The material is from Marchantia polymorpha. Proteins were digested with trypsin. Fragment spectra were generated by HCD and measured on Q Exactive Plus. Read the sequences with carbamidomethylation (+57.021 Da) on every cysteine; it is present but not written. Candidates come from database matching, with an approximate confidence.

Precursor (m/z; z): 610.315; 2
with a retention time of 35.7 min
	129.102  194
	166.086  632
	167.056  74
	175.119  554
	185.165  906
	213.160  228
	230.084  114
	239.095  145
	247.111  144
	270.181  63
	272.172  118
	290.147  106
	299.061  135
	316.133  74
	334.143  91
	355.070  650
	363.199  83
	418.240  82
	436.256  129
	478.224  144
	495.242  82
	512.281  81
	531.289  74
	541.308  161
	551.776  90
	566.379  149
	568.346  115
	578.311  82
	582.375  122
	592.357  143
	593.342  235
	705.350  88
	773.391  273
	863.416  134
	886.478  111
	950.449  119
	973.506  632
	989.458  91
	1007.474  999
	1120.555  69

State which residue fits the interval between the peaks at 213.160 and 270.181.
For a gap of 57.021, the match is glycine (G), with residue mass 57.021.

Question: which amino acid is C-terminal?
Arginine [R].

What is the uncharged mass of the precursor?
1218.615 Da, calculated as (m/z − 1.00728) × 2.

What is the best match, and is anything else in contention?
{"VIGSGTNLDTSR": "very high"}

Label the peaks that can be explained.
175.119 -> y1, 185.165 -> a2, 213.160 -> b2, 270.181 -> b3, 363.199 -> y3, 478.224 -> y4, 551.776 -> y11-18(2+), 705.350 -> y6, 863.416 -> y8, 950.449 -> y9, 989.458 -> y10-18, 1007.474 -> y10, 1120.555 -> y11